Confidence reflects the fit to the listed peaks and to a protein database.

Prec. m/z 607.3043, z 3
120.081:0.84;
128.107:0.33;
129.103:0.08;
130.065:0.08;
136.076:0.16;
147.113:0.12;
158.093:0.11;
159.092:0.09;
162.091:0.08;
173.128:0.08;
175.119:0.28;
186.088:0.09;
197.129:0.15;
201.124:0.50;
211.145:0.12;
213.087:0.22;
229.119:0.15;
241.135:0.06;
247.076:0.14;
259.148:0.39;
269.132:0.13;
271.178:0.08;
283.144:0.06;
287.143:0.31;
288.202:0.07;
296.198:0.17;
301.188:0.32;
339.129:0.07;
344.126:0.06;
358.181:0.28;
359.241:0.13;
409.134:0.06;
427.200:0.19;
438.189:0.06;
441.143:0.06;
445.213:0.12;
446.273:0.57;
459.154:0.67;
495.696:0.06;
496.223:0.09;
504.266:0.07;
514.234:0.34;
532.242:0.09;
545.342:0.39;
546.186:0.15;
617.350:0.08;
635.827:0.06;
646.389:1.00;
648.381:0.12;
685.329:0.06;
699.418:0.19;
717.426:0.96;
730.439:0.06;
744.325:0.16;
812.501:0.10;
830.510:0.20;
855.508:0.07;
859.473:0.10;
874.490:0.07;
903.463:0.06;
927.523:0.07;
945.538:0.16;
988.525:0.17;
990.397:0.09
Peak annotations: y1 +R 175.119, y2 +L 288.202, y3 +A 359.241, y4 +S 446.273, y5 +V 545.342, y6 +T 646.389, y7 +A 717.426, y8 +L 830.510, y9 +D 945.538, b2 +[Acetyl]-IM 287.143, b3 +A 358.181, b4 +S 445.213, b5 +S 532.242, b7 +PD 744.325, b9 +MD 990.397, y1-NH3 158.093, y2-NH3 271.178, y7-H2O 699.418, y8-H2O 812.501, y9-H2O 927.523, y12-H2O++ 635.827, b2-H2O 269.132, b4-H2O 427.200, b5-H2O 514.234, a1 128.107, a2 259.148, TV-CO internal 173.128, TV internal 201.124, PD internal 213.087, DL internal 229.119, DM internal 247.076, PDM internal 344.126, PDMD internal 459.154
Candidates, best first:
- [Acetyl]-IMASSPDMDLATVSALR [moderate]

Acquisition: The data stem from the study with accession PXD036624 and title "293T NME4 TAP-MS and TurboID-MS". This one is from Homo sapiens. Proteolytic enzyme: trypsin. For these measurements the instrument was Q Exactive HF and fragmentation was done by HCD.